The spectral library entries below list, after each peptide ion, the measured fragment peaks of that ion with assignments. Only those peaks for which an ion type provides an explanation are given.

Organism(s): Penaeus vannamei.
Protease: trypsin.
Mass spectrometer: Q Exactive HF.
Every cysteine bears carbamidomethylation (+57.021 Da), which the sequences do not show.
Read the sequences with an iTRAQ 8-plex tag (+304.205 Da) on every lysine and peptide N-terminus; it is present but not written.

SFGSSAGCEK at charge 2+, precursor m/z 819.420
133.043|10% "Imm-C(cam)"
392.239|100% "b1"
451.312|76% "y1"
511.314|29% "a2"
521.296|19% "b2-H2O"
539.308|40% "b2"
580.355|17% "y2"
596.330|36% "b3"
655.365|12% "a4"
665.354|11% "b4-H2O"
683.362|24% "b4"
740.388|13% "y3"
742.396|8% "a5"
752.385|21% "b5-H2O"
770.396|27% "b5"
797.410|40% "y4"
810.417|34% "precursor-H2O^2"
813.439|10% "a6"
823.420|13% "b6-H2O"
841.433|29% "b6"
868.447|24% "y5"
898.456|25% "b7"
955.483|20% "y6"
1042.516|15% "y7"
1058.483|15% "b8"
1099.531|38% "y8"
1187.528|30% "b9"
1246.599|33% "y9"
Estimated probability: 99%

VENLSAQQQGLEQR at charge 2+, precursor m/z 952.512
158.092|3% "y1-NH3"
175.119|24% "y1"
286.150|3% "y2-NH3"
303.177|19% "y2"
376.281|20% "a1"
404.276|100% "b1"
432.217|3% "y3"
505.326|3% "a2"
533.323|13% "b2"
602.328|7% "y5"
647.366|15% "b3"
713.363|2% "y6-NH3"
730.385|3% "y6"
760.448|10% "b4"
829.474|3% "b5-H2O"
841.420|2% "y7-NH3"
858.445|4% "y7"
918.522|3% "b6"
943.509|5% "precursor-H2O^2"
943.998|13% "precursor-NH3^2"
986.501|6% "y8"
1046.580|3% "b7"
1057.532|16% "y9"
1144.572|15% "y10"
1174.635|3% "b8"
1257.658|5% "y11"
1371.692|12% "y12"
1482.720|3% "y13-H2O"
1483.703|4% "y13-NH3"
Estimated probability: 99%

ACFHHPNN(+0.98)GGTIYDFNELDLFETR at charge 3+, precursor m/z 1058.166
110.072|100% "Imm-H"
133.043|6% "Imm-C(cam)"
136.076|48% "Imm-Y"
175.119|32% "y1"
212.103|17% "PN internal"
235.118|12% "HP internal"
244.093|7% "NE internal"
276.166|34% "y2"
327.130|21% "PNN(+0.98) internal"
376.246|31% "b1"
410.706|8% "b4^2"
479.237|24% "b5^2"
536.279|17% "b2"
552.282|9% "y4"
584.785|11% "b7^2"
642.297|35% "b8^2"
655.356|12% "a3"
665.361|53% "y5"
683.348|25% "b3"
740.838|15% "b11-H2O^2"
780.387|14% "y6"
792.409|34% "a4"
820.406|80% "b4"
893.472|13% "y7"
929.470|32% "a5"
945.423|10% "b14^2"
957.465|48% "b5"
1022.515|12% "y8"
1108.513|9% "y19^2"
1136.554|13% "y9"
1168.537|9% "y20-NH3^2"
1283.619|33% "y10"
1398.662|17% "y11"
1561.719|20% "y12"
Estimated probability: 99%

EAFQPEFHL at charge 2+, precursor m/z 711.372
101.071|6% "Imm-Q"
102.055|7% "Imm-E"
110.071|100% "Imm-H"
251.150|11% "y2-H2O"
269.161|50% "y2"
347.169|4% "AFQ internal"
374.170|6% "PEF internal"
416.228|13% "y3"
434.253|27% "b1"
505.289|24% "b2"
511.232|5% "PEFH internal"
642.325|19% "y5"
652.358|24% "b3"
780.418|59% "b4"
989.493|4% "b6-NH3"
1006.514|22% "b6"
1125.590|6% "a7"
1153.580|13% "b7"
Estimated probability: 98%

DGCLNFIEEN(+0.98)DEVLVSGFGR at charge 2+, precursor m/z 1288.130
175.119|16% "y1"
215.114|4% "y2-NH3"
232.141|8% "y2"
420.237|100% "b1"
436.229|13% "y4"
477.261|12% "b2"
506.242|8% "y5-NH3"
523.263|36% "y5"
609.295|17% "a3"
622.331|13% "y6"
637.289|31% "b3"
722.379|12% "a4"
735.416|14% "y7"
750.374|19% "b4"
834.486|13% "y8"
864.418|33% "b5"
963.528|38% "y9"
983.494|12% "a6"
1011.485|31% "b6"
1078.554|68% "y10"
1124.571|19% "b7"
1175.572|5% "y11-H2O"
1176.568|6% "y11-NH3"
1193.580|27% "y11"
1253.611|16% "b8"
1279.116|7% "precursor-H2O^2"
1279.616|14% "precursor-NH3^2"
1322.619|12% "y12"
1382.641|18% "b9"
1451.669|14% "y13"
1497.691|9% "b10"
1564.755|12% "y14"
1711.827|7% "y15"
1825.850|5% "y16"
2155.997|8% "y19"
Estimated probability: 90%